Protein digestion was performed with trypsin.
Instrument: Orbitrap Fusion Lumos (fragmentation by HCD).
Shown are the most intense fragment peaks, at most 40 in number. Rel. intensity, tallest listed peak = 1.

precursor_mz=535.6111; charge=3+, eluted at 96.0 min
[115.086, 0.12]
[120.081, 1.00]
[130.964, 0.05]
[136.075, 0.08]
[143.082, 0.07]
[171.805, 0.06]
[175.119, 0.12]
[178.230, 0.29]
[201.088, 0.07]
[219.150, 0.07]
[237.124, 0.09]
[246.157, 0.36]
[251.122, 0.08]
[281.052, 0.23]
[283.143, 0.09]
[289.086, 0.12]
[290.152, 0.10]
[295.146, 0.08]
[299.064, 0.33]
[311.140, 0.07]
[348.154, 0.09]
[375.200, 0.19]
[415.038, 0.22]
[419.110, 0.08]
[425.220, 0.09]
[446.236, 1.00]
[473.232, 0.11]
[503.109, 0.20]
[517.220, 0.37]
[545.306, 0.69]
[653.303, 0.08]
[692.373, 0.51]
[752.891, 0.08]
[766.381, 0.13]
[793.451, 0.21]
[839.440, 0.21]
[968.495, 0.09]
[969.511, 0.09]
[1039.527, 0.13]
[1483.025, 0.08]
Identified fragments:
175.119  y1 +R
246.157  y2 +A
375.200  y3 +E
446.236  y4 +A
545.306  y5 +V
692.373  y6 +F
839.440  y7 +F
968.495  y8 +E
1039.527  y9 +A
143.082  b2 +AA
290.152  b3 +F
766.381  b7
115.086  a2
201.088  internal AE
283.143  internal FY-28
295.146  internal FF
311.140  internal FY
348.154  internal AEF
120.081  immonium F
136.075  immonium Y
Leading candidate: AAFYLAEFFVAEAR - confident, 99%
Modified residues: none | Molecular formula: C78H109N17O20 | Intensity explained: 64% | Backbone bonds with an ion: 11 of 13 | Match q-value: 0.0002 | Neutral mass: 1603.811 Da